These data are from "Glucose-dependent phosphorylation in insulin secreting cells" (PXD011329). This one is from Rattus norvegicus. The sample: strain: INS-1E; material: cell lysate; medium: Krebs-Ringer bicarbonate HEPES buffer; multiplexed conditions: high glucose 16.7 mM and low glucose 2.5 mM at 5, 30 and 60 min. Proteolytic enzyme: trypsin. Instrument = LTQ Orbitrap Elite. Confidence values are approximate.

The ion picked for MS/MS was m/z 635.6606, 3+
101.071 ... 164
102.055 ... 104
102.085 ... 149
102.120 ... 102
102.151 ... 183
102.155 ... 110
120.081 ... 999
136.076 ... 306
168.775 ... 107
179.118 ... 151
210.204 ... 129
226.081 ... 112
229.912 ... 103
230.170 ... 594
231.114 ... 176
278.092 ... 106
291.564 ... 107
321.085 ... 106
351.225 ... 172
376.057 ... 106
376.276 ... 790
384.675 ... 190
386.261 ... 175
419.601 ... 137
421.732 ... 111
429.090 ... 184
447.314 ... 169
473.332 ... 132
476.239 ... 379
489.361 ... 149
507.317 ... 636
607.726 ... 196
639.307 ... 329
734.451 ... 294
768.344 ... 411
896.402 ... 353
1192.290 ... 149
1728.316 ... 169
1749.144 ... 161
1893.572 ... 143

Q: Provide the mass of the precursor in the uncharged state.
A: 1903.960 Da, found by subtracting 1.00728 from the m/z and multiplying the difference by 3.

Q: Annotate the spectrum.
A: 120.08 is Imm-F | 376.28 is y(1)+ | 507.32 is y(2)+ | 230.17 is whole tag | 768.34 is b(4)+ | 476.24 is b(2)+ | 896.40 is b(5)+ | 639.31 is b(3)+ | 136.08 is Imm-Y | 734.45 is y(4)+ | 101.07 is Imm-Q | 102.06 is Imm-E

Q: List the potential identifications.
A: (tmt)-DMYEQFQNIMK(tmt)
Certainty: near certain, 99%

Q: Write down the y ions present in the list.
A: y1, y2 and y4.

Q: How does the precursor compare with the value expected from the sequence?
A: We calculate m/z 635.6599, so the error is +1.1 ppm.

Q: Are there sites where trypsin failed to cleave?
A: No.

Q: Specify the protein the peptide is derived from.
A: Signal recognition particle subunit SRP54 (Srp54, Q6AYB5), residues 331 to 341 (other genes whose proteins hold it: 1).